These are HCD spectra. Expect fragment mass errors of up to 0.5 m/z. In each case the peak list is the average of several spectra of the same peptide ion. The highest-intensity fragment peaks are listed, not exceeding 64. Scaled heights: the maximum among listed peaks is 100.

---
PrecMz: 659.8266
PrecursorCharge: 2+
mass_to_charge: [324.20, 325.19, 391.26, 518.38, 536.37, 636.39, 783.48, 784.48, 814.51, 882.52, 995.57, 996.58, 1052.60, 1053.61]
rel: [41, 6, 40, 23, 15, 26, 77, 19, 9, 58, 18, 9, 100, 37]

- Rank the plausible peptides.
  EHGLVFMEASAK (confidence 99%)

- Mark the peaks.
  b3 (324.20), b5-H2O (518.38), b5 (536.37), y6 (636.39), y7 (783.48), y7 iso1 (784.48), b7 (814.51), y8 (882.52), y9 (995.57), y10 (1052.60), y10 iso1 (1053.61)